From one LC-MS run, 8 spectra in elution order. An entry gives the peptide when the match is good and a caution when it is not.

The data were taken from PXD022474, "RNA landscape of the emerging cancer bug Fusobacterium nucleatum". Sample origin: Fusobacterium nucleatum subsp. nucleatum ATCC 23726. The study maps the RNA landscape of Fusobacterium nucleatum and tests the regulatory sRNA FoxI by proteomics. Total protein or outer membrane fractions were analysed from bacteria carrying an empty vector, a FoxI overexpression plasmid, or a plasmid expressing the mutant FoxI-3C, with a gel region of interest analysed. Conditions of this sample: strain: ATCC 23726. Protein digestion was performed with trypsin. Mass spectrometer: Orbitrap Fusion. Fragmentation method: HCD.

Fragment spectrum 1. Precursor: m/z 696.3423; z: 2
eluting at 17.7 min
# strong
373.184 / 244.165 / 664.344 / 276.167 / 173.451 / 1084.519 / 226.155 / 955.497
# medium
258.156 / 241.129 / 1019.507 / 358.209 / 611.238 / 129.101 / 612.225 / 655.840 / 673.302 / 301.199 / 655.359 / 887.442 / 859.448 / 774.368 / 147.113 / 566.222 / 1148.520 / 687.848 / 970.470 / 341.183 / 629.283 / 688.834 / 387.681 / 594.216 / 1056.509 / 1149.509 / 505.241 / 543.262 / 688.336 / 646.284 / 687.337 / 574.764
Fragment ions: y1-H2O at 129.10; y1 at 147.11; y2-H2O at 226.16; b2-NH3 at 241.13; y2 at 244.17; b2 at 258.16; y3-NH3 at 341.18; y3 at 358.21; b3 at 373.18; b6²⁺ at 387.68; y4 at 505.24; b9²⁺ at 574.76; p-CH4SO²⁺ at 664.34; b5 at 673.30; p-H2O²⁺ at 687.34; b6 at 774.37; a7 at 859.45; b7 at 887.44; y8-CH4SO at 955.50; b8-CH4SO at 970.47; y8 at 1019.51; b9-CH4SO at 1084.52; b9 at 1148.52
Top candidate: TRN[Deamidated]YHTLM[Oxidation]NPK
Posterior probability: 99%
Other possibilities: none found
Monoisotopic mass: 1390.6663 Da
Backbone bonds with an ion: 8 of 10
From protein: Major outer membrane protein (HMPREF0397_1003, D5RCR8)
Precursor neutral mass: 1390.670 Da

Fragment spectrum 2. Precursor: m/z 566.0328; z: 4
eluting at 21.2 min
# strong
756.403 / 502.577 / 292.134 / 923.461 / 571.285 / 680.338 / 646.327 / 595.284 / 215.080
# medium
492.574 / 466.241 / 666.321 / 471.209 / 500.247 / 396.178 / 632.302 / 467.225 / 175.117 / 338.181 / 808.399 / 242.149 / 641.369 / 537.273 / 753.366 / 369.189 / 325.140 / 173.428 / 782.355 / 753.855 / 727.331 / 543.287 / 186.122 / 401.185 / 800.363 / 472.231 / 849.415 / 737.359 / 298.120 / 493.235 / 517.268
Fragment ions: y1 at 175.12; y2 at 338.18; y3 at 466.24; b4 at 500.25; y18⁴⁺ at 537.27; y5 at 680.34; y7-NH3 at 849.42; y8 at 923.46
Top candidate: DREVTPAW[Oxidation]RPNGSVDVQYR
Posterior probability: 30%
Other possibilities: none found
Precursor neutral mass: 2260.102 Da

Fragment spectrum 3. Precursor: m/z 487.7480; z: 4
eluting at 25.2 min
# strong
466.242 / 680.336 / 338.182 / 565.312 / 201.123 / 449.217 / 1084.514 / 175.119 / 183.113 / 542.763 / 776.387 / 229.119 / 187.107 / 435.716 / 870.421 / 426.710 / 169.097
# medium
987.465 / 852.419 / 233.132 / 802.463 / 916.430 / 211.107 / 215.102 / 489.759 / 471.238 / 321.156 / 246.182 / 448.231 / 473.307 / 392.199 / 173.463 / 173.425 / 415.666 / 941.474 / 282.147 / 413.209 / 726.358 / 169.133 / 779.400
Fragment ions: -
Top candidate: no peptide assigned
Precursor neutral mass: 1946.963 Da

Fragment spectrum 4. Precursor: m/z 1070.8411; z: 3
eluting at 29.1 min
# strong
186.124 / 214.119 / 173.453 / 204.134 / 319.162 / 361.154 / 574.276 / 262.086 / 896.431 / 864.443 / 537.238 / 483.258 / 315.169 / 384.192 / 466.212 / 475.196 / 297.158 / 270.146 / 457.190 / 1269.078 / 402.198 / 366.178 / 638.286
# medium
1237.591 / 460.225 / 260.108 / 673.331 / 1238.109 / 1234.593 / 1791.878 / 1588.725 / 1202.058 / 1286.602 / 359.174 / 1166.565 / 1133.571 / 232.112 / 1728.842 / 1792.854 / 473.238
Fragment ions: a2 at 186.12; y2 at 204.13; b2 at 214.12; int(C[Carbamidomethyl]V-CO) at 232.11; int(C[Carbamidomethyl]V) at 260.11; int(TC[Carbamidomethyl]) at 262.09; b3-H2O at 297.16; b3 at 315.17; y3 at 319.16; int(C[Carbamidomethyl]VV) at 359.17; int(VTC[Carbamidomethyl]) at 361.15; y4-CH4SO at 402.20; b4-H2O at 457.19; int(VTC[Carbamidomethyl]V) at 460.23; y5-CH4SO at 473.24; b4 at 475.20; y5 at 537.24; b5 at 574.28; y6 at 638.29; b6 at 673.33; y8 at 864.44; y17²⁺ at 896.43; y11 at 1133.57; y24²⁺ at 1269.08; b24²⁺ at 1286.60; y17 at 1791.88
Top candidate: NVTC[Carbamidomethyl]VVAAC[Carbamidomethyl]ENSIGPNAYRPGDILTAM[Oxidation]N[Deamidated]GK with an M+1 precursor
Posterior probability: 80%
Other possibilities: none found
Precursor neutral mass: 3209.501 Da (M+1 peak)

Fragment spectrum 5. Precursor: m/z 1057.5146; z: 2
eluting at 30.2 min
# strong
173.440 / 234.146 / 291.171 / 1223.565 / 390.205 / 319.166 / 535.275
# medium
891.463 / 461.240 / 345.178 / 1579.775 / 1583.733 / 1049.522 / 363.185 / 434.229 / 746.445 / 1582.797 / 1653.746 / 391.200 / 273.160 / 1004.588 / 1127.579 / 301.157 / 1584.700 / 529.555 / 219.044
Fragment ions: y2 at 234.15; y3-H2O at 345.18; y3 at 363.19; b3 at 391.20; y4 at 434.23; y5 at 535.28; y8 at 891.46; b14 at 1579.78
Top candidate: [Carbamyl]-LYAAAGAEYRNWAVTAESK
Posterior probability: 35%
Other possibilities: none found
Precursor neutral mass: 2113.015 Da

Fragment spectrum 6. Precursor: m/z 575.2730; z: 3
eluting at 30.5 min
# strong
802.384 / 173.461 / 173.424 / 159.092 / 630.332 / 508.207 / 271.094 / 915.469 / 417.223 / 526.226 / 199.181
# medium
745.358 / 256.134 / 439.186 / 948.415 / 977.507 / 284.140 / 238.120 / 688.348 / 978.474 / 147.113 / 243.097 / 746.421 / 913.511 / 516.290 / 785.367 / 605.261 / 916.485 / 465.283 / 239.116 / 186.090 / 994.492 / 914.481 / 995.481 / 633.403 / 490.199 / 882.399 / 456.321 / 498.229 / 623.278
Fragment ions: imm(W) at 159.09; int(NA) at 186.09; a2 at 243.10; b2 at 271.09; int(PW) at 284.14; y4 at 417.22; b4 at 439.19; b5-H2O at 508.21; y5 at 516.29; b5 at 526.23; b6-H2O at 605.26; b6 at 623.28; y6 at 630.33; y7 at 745.36; y8-NH3 at 785.37; y8 at 802.38; y9 at 915.47
Top candidate: [Delta:H(2)C(2)]-EDPASPWLGDNVNAGR
Posterior probability: 90%
Other possibilities: none found
Monoisotopic mass: 1722.7962 Da
Backbone bonds with an ion: 10 of 15
From protein: Major outer membrane protein (HMPREF0397_1003, D5RCR8)
Precursor neutral mass: 1722.797 Da

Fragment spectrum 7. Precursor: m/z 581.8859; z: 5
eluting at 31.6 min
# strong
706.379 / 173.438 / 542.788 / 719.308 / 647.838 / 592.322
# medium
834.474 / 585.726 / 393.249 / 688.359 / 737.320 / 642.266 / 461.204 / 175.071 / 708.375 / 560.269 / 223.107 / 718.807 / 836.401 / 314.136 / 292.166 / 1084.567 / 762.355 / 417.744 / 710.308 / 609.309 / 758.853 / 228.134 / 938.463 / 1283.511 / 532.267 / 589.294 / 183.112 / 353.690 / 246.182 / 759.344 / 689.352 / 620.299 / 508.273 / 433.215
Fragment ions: a2 at 175.07; b4²⁺ at 223.11; int(QV) at 228.13; y2 at 246.18; int(KY) at 292.17; int(PTD) at 314.14; y6²⁺ at 353.69; y3 at 393.25; y7²⁺ at 417.74; int(PTDF) at 461.20; y4 at 508.27; y9²⁺ at 542.79; int(PTDFV) at 560.27; b9²⁺ at 585.73; y10²⁺ at 592.32; b10²⁺ at 642.27; y11-NH3²⁺ at 647.84; y6-H2O at 688.36; y6-NH3 at 689.35; y6 at 706.38; y7 at 834.47; y9 at 1084.57; b10 at 1283.51
Top candidate: DSNKYEVYM[Oxidation]LPTLQVSYKPTDFVK plus an aluminium ion in place of three protons (+23.958 Da), site not determined
Posterior probability: 40%
Other possibilities: none found
Precursor neutral mass: 2904.393 Da

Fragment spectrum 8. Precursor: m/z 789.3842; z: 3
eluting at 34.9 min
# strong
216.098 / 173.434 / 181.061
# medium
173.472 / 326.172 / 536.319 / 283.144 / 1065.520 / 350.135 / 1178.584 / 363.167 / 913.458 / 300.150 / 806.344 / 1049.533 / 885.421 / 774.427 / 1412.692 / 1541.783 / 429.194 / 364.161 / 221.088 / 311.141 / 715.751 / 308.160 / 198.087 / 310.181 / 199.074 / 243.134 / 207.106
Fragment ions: b2-H2O at 198.09; b2-NH3 at 199.07; b2 at 216.10; y2 at 310.18; int(YGE) at 350.14; b3 at 363.17; int(YQH) at 429.19; y4 at 536.32; y6 at 774.43; y8 at 1065.52; y12 at 1541.78
Top candidate: SQFYGEIEAYLYQHTP[Oxidation]LYK
Posterior probability: 35%
Other possibilities: none found
Precursor neutral mass: 2365.131 Da